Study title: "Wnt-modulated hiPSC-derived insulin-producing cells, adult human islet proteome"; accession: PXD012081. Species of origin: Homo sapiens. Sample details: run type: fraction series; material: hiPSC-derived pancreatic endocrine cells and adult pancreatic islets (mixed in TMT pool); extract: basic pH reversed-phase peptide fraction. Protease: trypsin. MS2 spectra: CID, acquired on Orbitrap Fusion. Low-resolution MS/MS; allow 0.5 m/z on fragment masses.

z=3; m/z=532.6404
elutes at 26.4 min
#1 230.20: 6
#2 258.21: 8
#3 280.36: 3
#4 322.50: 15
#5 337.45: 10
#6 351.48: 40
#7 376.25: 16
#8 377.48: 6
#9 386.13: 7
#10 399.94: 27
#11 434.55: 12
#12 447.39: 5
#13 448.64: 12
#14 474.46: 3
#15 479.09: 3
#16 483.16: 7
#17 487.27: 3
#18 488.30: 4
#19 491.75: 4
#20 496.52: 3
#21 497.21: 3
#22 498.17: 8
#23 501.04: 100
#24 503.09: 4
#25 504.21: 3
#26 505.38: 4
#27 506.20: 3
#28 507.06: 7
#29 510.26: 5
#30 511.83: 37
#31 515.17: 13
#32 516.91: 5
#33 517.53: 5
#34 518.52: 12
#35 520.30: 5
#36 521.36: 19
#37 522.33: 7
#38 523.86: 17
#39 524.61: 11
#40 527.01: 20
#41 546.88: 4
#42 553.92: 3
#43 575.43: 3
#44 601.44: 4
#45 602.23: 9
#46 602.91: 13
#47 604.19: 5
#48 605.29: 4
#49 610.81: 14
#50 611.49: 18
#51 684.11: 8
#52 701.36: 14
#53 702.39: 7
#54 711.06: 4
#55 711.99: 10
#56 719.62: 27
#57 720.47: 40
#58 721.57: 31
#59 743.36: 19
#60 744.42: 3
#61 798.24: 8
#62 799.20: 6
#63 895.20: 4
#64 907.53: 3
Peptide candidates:
1. [TMT6plex]-K[TMT6plex]GGPPPPNW[Dioxidation]R (confidence 90%)
PTMs: a TMT 6/10/11-plex tag on the N-terminus, a TMT 6/10/11-plex tag on K1 and dioxidation on W9; Theoretical neutral mass: 1594.8986 Da; Precursor mass error: +0.5 ppm; Backbone bonds with an ion: 4 of 9; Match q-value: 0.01; Source protein: Catenin delta-1 (CTNND1, O60716); Precursor neutral mass: 1594.899 Da; Residues whose order the peaks leave open: G2-P4, P7-N8, W9-R10
Interpreted peaks:
351.48 y5++ or b3++
376.25 y2-NH3
399.94 y6++ or b4++
448.64 b5++ or y7++
505.38 y9++
527.01 precursor-H2O+++
602.23 b8++
604.19 y4
701.36 y5 or b3
798.24 y6